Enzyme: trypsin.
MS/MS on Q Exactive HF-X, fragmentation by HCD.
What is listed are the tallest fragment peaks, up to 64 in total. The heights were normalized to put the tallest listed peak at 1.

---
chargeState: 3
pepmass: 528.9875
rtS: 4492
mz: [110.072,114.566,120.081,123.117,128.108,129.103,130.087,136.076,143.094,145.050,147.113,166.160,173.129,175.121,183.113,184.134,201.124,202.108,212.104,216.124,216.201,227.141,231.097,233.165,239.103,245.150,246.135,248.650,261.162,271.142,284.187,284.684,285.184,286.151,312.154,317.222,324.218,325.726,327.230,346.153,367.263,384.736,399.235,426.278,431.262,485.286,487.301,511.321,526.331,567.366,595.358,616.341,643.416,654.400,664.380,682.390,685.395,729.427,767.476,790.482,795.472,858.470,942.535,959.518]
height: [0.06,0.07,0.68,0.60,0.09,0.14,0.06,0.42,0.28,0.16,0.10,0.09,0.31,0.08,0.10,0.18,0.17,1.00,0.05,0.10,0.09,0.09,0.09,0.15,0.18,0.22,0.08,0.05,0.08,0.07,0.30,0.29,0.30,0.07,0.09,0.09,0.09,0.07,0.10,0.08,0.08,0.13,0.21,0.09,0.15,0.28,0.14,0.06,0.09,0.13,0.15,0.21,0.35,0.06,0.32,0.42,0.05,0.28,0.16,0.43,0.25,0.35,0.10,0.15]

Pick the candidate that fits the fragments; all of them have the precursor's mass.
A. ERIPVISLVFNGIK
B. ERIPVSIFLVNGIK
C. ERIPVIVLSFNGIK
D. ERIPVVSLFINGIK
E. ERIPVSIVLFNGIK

B (ERIPVSIFLVNGIK). The matched b and y ions number 9 for A, 12 for B, 7 for C, 7 for D and 10 for E.

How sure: 0.99
Fragment assignments: 120.081 is F immonium | 129.103 is y1-H2O | 130.087 is y1-NH3 | 147.113 is y1 | 248.650 is b4^2 | 271.142 is internal-VNG | 286.151 is b2 | 317.222 is y3 | 399.235 is b3 | 431.262 is y4 | 567.366 is a5 | 595.358 is b5 | 643.416 is y6 | 664.380 is b6-H2O | 682.390 is b6 | 767.476 is a7 | 790.482 is y7 | 795.472 is b7 | 942.535 is b8